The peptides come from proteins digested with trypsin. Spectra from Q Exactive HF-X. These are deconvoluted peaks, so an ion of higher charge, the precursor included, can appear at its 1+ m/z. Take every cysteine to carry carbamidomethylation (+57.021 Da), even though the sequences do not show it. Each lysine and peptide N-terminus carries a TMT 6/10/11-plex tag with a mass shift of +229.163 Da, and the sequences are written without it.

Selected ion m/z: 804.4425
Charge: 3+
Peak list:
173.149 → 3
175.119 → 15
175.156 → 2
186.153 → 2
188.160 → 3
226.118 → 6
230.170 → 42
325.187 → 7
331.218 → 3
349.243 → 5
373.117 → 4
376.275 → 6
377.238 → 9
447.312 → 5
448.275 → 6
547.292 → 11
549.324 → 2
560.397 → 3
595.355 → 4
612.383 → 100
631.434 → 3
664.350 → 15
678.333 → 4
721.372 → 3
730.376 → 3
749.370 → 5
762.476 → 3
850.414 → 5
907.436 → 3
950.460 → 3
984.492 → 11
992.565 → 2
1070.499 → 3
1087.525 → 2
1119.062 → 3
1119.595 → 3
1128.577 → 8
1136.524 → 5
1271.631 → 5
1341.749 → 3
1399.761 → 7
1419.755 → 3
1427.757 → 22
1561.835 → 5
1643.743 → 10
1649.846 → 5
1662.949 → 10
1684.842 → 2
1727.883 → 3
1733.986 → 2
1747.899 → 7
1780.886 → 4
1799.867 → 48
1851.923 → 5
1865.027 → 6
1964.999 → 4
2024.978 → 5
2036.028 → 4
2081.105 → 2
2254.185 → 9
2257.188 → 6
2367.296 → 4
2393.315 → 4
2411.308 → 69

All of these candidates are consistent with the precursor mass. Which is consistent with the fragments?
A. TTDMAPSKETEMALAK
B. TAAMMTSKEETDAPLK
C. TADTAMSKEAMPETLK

(A)

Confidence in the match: 99%
Peak identities: 2411.308: parent | 230.170: intact tag | 547.292: b(3) | 1662.949: y(11) | 1865.027: y(13) | 376.275: y(1) | 447.312: y(2) | 749.370: b(5) | 1851.923: b(13) | 1649.846: b(11) | 1780.886: b(12) | 2036.028: b(15) | 1964.999: b(14) | 678.333: b(4) | 721.372: a(5) | 560.397: y(3) | 1419.755: b(9) | 631.434: y(4) | 762.476: y(5) | 331.218: b(1) | 2081.105: y(15) | 1733.986: y(12) | 992.565: y(7)